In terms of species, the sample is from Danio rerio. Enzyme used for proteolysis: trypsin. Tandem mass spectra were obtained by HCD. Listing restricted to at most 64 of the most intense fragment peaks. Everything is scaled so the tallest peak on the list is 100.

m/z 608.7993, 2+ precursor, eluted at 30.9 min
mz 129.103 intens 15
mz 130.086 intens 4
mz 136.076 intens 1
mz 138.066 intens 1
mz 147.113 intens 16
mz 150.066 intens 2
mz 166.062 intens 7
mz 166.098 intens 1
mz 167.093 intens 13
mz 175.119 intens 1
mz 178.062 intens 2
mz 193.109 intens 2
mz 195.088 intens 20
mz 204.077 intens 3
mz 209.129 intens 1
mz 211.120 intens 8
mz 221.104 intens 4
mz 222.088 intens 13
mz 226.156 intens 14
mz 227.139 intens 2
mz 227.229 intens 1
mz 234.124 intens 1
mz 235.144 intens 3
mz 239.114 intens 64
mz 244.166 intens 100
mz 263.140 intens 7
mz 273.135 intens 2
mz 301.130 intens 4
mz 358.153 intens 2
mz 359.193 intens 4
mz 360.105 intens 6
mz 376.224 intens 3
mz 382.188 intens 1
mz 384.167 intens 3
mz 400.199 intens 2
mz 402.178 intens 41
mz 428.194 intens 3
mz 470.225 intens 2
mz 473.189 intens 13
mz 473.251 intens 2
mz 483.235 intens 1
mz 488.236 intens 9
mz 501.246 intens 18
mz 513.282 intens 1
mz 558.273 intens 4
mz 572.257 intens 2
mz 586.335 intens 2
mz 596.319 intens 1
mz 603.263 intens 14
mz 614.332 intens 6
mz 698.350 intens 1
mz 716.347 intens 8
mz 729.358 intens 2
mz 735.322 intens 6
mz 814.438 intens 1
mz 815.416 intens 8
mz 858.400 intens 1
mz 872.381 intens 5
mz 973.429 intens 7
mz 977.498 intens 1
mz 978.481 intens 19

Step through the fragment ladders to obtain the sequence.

With m/z 608.7993 and charge 2+, the precursor has a neutral mass of 1215.584 Da.

y-ion ladder, read starting at the C-terminus, from H2O plus a proton (19.018):
y1 147.113: +128.095 = K
y2 244.166: +97.053 = P
y3 359.193: +115.027 = D
y4 488.236: +129.043 = E
y5 603.263: +115.027 = perhaps D
y6 716.347: +113.084 = L/I
y7 815.416: +99.069 = V
y8 978.481: +163.065 = Y
Step from the final y ion to the whole peptide (MH+): 238.11 = possibly H + T (order not shown)

b series, reading in from the N-terminus, initial value a proton (1.007):
b2 239.114: +238.107 = possibly H + T (order not shown)
b3 402.178: +163.064 = Y
b4 501.246: +99.068 = V
b5 614.332: +113.086 = L/I
b6 729.358: +115.026 = perhaps D
b7 858.400: +129.042 = E
b8 973.429: +115.029 = D
The last b ion falls 225.15 short of MH+ minus water, which corresponds to possibly K + P (order not shown)

From these steps alone: <238.107>YVL<115.026>EDPK. L = Leu or Ile.

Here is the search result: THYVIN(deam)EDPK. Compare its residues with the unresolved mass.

238.107 Da is TH, whose residues add up to 238.107.
115.026 Da is N(deam), whose residues add up to 115.027.
Total: 1215.577 Da calculated, 1215.584 Da from the precursor.

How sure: confident
Assigned peaks: 147.113 is y1 +K, 244.166 is y2 +P, 359.193 is y3 +D, 488.236 is y4 +E, 603.263 is y5 +N(deam), 716.347 is y6 +I, 815.416 is y7 +V, 978.481 is y8 +Y, 558.273 is y9^2 +H, 239.114 is b2 +TH, 402.178 is b3 +Y, 501.246 is b4 +V, 614.332 is b5 +I, 729.358 is b6 +N(deam), 858.400 is b7 +E, 973.429 is b8 +D, 129.103 is y1-H2O, 130.086 is y1-NH3, 226.156 is y2-H2O, 227.139 is y2-NH3, 470.225 is y4-H2O, 221.104 is b2-H2O, 384.167 is b3-H2O, 483.235 is b4-H2O, 596.319 is b5-H2O, 211.120 is a2, 473.251 is a4, 586.335 is a5, 235.144 is int YV-CO, 263.140 is int YV, 273.135 is int HY-CO, 301.130 is int HY, 360.105 is int N(deam)ED, 376.224 is int YVI, 400.199 is int HYV, 473.189 is int IN(deam)ED, 513.282 is int HYVI, 136.076 is imm. Y